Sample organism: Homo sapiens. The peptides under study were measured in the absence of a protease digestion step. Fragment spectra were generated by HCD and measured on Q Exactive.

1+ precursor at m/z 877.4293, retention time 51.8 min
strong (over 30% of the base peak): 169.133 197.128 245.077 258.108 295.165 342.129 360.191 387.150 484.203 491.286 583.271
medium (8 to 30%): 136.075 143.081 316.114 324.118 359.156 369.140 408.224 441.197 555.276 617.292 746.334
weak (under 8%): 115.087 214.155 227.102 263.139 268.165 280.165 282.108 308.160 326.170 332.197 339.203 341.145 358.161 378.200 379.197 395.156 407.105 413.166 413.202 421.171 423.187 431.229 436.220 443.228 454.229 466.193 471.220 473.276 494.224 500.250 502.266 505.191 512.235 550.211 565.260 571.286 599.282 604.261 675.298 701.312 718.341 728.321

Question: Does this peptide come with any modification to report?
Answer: No, none to report.

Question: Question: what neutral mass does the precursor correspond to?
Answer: 876.422 Da [(m/z − 1.00728) × 1].

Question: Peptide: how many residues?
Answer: A total of 8 residues.

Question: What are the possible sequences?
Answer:
* AADEPVYI	secure

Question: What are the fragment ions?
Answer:
m/z 115.087: a2
m/z 136.075: imm. Y
m/z 143.081: b2
m/z 169.133: int(PV-28)
m/z 197.128: int(PV)
m/z 227.102: int(EP)
m/z 245.077: int(DE)
m/z 258.108: b3
m/z 263.139: int(VY)
m/z 295.165: y2
m/z 308.160: int(EPV-18)
m/z 316.114: int(ADE)
m/z 324.118: int(DEP-18)
m/z 326.170: int(EPV)
m/z 342.129: int(DEP)
m/z 359.156: a4
m/z 360.191: int(PVY)
m/z 369.140: b4-18
m/z 387.150: b4
m/z 413.166: int(ADEP)
m/z 441.197: int(DEPV)
m/z 466.193: b5-18
m/z 473.276: y4-18
m/z 484.203: b5
m/z 491.286: y4
m/z 555.276: a6
m/z 565.260: b6-18
m/z 583.271: b6
m/z 718.341: a7
m/z 728.321: b7-18
m/z 746.334: b7